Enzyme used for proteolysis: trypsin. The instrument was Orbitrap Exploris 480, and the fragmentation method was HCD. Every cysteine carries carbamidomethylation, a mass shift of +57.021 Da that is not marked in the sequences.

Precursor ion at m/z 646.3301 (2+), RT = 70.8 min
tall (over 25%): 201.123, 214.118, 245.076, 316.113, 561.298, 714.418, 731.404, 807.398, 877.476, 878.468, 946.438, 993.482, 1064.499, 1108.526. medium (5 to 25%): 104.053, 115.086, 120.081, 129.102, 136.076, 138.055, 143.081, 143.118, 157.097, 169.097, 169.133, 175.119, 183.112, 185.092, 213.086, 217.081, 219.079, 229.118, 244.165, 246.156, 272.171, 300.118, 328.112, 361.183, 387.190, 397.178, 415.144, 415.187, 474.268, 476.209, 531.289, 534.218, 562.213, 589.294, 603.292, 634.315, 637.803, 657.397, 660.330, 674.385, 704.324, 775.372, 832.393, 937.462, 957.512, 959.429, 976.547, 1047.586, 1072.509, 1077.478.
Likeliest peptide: DEAVYGTAQLPK - 0.99
Elemental formula: C57H90N14O20
Theoretical neutral mass: 1290.6456 Da
Precursor error: +0.1 ppm
Explained intensity: 31%
Bonds covered: 6 of 11
Precursor neutral mass: 1290.646 Da
Residues the ladder does not order: D1-E2, T7-L10, P11-K12
Marked peaks: 129.10 -> y1-H2O | 136.08 -> imm. Y | 217.08 -> a2 | 244.17 -> y2 | 245.08 -> b2 | 316.11 -> b3 | 387.19 -> a4 | 397.18 -> b4-H2O | 415.19 -> b4 | 657.40 -> y6 | 714.42 -> y7 | 877.48 -> y8 | 976.55 -> y9 | 1047.59 -> y10
Likely co-fragmented peptide: EVADAFEEVQR, 2+, precursor 646.81. Ions: 175.12 -> y1 | 229.12 -> b2 | 531.29 -> y4 | 660.33 -> y5 | 807.40 -> y6 | 1064.50 -> y9